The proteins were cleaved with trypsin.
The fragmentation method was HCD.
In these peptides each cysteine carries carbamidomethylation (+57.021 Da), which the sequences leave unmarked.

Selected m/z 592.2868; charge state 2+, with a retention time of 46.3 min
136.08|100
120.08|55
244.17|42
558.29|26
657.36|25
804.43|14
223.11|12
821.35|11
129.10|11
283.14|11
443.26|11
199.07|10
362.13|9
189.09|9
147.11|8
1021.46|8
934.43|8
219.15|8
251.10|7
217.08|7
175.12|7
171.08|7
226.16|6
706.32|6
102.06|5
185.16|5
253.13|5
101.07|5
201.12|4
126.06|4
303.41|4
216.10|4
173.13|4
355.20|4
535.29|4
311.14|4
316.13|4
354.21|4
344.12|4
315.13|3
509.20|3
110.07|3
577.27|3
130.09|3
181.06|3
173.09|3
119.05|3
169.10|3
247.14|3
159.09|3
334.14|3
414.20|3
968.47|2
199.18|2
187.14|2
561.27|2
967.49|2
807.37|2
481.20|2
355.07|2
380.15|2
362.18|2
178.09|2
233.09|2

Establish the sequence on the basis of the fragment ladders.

The neutral mass of the precursor (m/z 592.2868, 2+) is 1182.559 Da.

From a start of water plus a proton (19.018), the y ions read from the C-terminal end:
y1 147.11: +128.09 = K
y2 244.17: +97.06 = P
y4 443.26: +199.09 = a gap (could be A + Q, in either order)
y5 558.29: +115.03 = D
y6 657.36: +99.07 = V
y7 804.43: +147.07 = F
y8 967.49: +163.06 = Y
Remainder from the last y ion to MH+: 216.08 = a gap (could be D + T, or E + S, in either order)

Beginning at a proton (1.007), read the b ions from the N-terminus:
b2 217.08: +216.07 = a gap (could be D + T, or E + S, in either order)
b3 380.15: +163.07 = Y

From these steps alone: [gap 216.07]YFVD[gap 199.09]PK.

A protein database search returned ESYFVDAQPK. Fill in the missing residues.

ES accounts for the 216.07 gap (calc. 216.075).
AQ accounts for the 199.09 gap (calc. 199.096).
Whole peptide: calculated 1182.556 Da, measured 1182.559.

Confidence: 0.99
Peak labels: 147.11 [y1], 244.17 [y2], 443.26 [y4], 558.29 [y5], 657.36 [y6], 804.43 [y7], 967.49 [y8], 217.08 [b2], 380.15 [b3], 129.10 [y1-H2O], 130.09 [y1-NH3], 226.16 [y2-H2O], 354.21 [y3-H2O], 355.20 [y3-NH3], 199.07 [b2-H2O], 362.13 [b3-H2O], 509.20 [b4-H2O], 102.06 [a1], 189.09 [a2], 219.15 [int. FV-CO], 223.11 [int. SY-CO], 233.09 [int. SY-H2O], 247.14 [int. FV], 251.10 [int. SY], 283.14 [int. YF-CO], 311.14 [int. YF], 315.13 [int. DAQ], 414.20 [int. VDAQ], 101.07 [imm(Q)], 120.08 [imm(F)], 136.08 [imm(Y)]